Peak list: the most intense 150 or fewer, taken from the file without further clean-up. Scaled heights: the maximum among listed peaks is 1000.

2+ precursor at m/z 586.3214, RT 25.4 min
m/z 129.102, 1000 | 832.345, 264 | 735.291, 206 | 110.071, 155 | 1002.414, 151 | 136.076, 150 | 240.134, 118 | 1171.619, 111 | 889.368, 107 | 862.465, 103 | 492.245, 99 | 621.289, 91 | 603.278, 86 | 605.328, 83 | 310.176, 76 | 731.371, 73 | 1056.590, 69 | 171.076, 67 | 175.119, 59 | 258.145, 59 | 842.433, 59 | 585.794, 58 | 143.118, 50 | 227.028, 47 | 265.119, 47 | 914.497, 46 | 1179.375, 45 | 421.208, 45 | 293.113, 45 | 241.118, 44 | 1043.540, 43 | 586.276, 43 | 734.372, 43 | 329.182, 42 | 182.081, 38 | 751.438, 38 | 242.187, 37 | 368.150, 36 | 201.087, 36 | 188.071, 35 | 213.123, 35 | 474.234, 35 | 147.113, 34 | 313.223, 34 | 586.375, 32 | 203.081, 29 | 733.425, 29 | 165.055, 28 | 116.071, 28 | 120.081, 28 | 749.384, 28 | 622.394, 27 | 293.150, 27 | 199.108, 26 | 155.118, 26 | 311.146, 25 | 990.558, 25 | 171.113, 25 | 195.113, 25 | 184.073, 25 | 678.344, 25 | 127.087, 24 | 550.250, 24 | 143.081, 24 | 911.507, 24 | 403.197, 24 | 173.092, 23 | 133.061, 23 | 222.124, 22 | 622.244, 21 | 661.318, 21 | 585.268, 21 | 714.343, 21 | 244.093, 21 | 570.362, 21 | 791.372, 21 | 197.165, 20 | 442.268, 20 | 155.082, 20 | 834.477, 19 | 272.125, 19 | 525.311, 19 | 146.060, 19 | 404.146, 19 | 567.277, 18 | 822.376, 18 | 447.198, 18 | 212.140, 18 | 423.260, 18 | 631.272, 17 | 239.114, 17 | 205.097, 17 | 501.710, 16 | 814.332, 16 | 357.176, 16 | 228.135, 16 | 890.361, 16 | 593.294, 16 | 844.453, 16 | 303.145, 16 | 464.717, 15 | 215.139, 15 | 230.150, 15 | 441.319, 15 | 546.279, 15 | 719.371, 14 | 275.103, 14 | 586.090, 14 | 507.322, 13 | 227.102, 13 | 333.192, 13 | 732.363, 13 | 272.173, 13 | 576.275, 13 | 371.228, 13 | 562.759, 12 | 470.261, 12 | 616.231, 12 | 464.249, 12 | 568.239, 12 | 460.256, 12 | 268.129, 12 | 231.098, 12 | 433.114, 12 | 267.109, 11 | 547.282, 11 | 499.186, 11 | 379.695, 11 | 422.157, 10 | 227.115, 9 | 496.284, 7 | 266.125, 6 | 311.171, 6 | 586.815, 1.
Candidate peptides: {"KEYEKALKY": 0.99}
Modifications: none; Monoisotopic mass: 1170.6285 Da; Precursor error: -0.2 ppm; Bond coverage: 8 of 8; Protein match: Mitochondrial fission 1 protein (FIS1, Q9Y3D6); Residues whose order the peaks leave open: none
Assigned peaks: 136.076 imm Y; 182.081 y1; 230.150 a2; 240.134 b2-H2O; 241.118 b2-NH3; 258.145 b2; 293.150 y2-NH3; 310.176 y2; 311.171 int EKA-H2O; 313.223 int KAL; 329.182 int EKA; 403.197 b3-H2O; 404.146 int EYE-H2O; 421.208 b3; 422.157 int EYE; 423.260 y3; 441.319 int KALK; 442.268 int EKAL; 492.245 int YEKA; 550.250 b4; 622.394 y5; 661.318 b5-NH3; 678.344 b5; 731.371 b6-H2O; 732.363 b6-NH3; 733.425 y6-H2O; 749.384 b6; 751.438 y6; 834.477 a7; 844.453 b7-H2O; 862.465 b7; 914.497 y7; 990.558 b8; 1043.540 y8

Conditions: The sample comes from Homo sapiens. Conditions of this sample: material: lung tumor tissue; clinical group: non-small cell lung carcinoma; extract: MHC class I immunoprecipitation (W6/32), eluted peptides. These are peptides measured without any protease digest. The data come from orbitrap.